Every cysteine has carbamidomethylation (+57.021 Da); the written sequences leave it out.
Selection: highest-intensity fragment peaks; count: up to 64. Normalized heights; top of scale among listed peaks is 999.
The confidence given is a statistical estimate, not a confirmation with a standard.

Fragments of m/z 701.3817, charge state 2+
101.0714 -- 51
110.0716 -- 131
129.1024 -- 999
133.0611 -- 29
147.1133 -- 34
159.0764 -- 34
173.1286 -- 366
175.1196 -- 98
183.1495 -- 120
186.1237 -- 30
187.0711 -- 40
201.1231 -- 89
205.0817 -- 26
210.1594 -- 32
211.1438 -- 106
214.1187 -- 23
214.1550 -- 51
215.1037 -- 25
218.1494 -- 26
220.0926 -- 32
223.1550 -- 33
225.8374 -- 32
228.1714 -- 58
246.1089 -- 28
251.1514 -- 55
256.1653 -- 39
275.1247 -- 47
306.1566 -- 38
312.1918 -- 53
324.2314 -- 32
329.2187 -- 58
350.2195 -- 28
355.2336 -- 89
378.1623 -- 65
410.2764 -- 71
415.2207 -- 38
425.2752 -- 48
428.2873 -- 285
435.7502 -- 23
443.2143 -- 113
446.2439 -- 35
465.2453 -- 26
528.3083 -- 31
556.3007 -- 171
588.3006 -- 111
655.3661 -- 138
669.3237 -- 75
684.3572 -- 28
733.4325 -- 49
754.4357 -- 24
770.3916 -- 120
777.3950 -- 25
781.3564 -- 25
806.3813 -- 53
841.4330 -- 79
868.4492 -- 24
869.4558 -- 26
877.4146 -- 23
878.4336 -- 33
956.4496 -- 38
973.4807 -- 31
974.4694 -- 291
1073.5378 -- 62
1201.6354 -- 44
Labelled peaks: y2 205.08, y6 669.32, y7 806.38, y8 877.41, y9 974.47, y10 1073.54, y11 1201.64, b2 201.12, b3 329.22, b4 428.29, b7 733.43, b8^2+ 435.75, y2-H2O 187.07, y9-H2O 956.45, b3-NH3 312.19, b4-H2O 410.28, a2 173.13, internal PAH 306.16, internal HLV 350.22, internal PAHH 443.21, internal HLVD 465.25, internal PAHHL 556.30, internal PAHHLV 655.37, immonium H 110.07
Interpretation: TVKVPAHHLVDAN[Deamidated]
Chance of being right: 95%
Competing matches: n/a
PTMs: deamidation on N13 | Elemental formula: C62H100N18O19 | Calculated monoisotopic mass: 1400.7412 Da | Error: +5.4 ppm | Intensity explained: 45% | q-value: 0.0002 | Species: Streptomyces peucetius | Order not shown by the fragments: T1-V2, L9-D11, A12-N13

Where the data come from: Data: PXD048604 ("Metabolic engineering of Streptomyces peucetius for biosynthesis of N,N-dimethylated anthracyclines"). The sample was sourced from Streptomyces peucetius subsp. caesius. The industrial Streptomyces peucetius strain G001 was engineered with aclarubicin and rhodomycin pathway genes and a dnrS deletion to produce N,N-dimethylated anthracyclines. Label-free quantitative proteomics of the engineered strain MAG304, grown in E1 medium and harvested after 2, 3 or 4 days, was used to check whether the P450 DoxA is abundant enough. The enzyme used for digestion was trypsin. For these measurements the instrument was Q Exactive HF and fragmentation was done by HCD.